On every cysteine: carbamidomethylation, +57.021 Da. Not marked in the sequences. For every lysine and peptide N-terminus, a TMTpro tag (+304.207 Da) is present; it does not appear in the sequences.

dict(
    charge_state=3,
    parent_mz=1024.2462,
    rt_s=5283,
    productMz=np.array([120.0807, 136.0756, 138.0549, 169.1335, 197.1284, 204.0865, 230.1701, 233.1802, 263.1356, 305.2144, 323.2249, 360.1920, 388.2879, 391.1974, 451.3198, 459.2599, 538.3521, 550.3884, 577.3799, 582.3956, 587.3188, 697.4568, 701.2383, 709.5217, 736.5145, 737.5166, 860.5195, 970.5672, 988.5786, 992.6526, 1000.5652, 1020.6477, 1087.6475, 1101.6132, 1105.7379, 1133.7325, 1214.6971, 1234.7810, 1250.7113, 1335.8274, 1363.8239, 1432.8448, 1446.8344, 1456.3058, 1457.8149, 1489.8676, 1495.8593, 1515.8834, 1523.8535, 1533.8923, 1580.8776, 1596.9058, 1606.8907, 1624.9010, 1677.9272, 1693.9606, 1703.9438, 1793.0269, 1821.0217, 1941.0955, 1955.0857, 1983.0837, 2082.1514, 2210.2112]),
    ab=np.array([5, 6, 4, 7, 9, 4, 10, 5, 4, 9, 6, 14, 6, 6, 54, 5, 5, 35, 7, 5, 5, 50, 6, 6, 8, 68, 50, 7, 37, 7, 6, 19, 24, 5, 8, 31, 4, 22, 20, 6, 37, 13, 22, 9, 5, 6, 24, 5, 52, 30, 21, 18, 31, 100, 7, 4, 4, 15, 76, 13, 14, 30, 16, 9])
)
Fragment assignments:
* 120.0807 = imm. F
* 136.0756 = imm. Y
* 169.1335 = internal PV-CO
* 197.1284 = internal PV
* 305.2144 = intact tag
* 360.1920 = internal PVY
* 391.1974 = internal YVQ
* 451.3198 = y1
* 459.2599 = internal PVYV
* 550.3884 = y2
* 587.3188 = internal PVYVQ
* 697.4568 = y3
* 709.5217 = a1
* 737.5166 = b1
* 860.5195 = y4
* 988.5786 = y5
* 992.6526 = a3
* 1020.6477 = b3
* 1087.6475 = y6
* 1105.7379 = a4
* 1133.7325 = b4
* 1234.7810 = b5
* 1250.7113 = y7
* 1335.8274 = a6
* 1363.8239 = b6
* 1446.8344 = y9
* 1495.8593 = a7
* 1523.8535 = b7
* 1596.9058 = a8
* 1606.8907 = b8-H2O
* 1624.9010 = b8
* 1703.9438 = b9-H2O
* 1793.0269 = a10
* 1821.0217 = b10
ID: KPWLTECTPVYVQYFVK, confident, 99%
Mods: only the fixed ones
Molecular formula: C128[13C]21H227N25[15N]6O35S
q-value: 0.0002
Order not shown by the fragments: P2-W3, P9-V10

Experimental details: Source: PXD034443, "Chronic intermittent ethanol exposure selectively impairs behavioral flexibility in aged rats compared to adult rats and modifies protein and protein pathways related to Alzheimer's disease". Organism: Rattus norvegicus. Conditions of this sample: material: hippocampus; time: young adult (8 weeks old at start); tmt mix: ethanol gavage and water gavage rats; fraction: 22. The peptides come from proteins digested with trypsin. Measured on Q Exactive HF.